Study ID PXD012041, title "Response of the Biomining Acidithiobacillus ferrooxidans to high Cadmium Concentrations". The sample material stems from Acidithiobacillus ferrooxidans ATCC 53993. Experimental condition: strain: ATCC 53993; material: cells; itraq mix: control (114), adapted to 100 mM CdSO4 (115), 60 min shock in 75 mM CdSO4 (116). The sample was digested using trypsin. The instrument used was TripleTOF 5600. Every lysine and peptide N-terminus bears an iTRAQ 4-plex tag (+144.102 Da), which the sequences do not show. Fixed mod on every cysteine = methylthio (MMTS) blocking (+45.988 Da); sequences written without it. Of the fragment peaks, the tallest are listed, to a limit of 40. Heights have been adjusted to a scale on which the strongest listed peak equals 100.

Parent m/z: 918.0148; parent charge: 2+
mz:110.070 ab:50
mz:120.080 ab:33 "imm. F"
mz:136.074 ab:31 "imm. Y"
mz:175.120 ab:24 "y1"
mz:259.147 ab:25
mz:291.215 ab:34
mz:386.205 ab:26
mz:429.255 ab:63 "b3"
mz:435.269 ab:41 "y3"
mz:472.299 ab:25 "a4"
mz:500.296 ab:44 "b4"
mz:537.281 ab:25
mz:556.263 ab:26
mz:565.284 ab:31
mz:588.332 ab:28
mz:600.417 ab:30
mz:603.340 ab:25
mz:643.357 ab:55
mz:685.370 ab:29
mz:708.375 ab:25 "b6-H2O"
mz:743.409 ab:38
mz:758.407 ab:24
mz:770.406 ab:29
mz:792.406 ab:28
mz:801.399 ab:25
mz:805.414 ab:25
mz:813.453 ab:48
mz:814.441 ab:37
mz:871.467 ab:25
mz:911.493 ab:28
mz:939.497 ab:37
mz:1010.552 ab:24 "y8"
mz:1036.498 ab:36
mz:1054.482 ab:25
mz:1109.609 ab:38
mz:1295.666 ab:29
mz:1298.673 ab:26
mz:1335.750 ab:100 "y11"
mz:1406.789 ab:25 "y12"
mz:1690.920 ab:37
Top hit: GLNAPEVAYLLDFIR
Confidence: strong, 90%
Backbone bonds with an ion: 5 of 14 | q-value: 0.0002 | Protein match: Acyl-[acyl-carrier-protein]--UDP-N-acetylglucosamine O-acyltransferase (lpxA, A0A179B9X2) | Organism: Acidithiobacillus ferrooxidans | Measured neutral mass: 1834.015 Da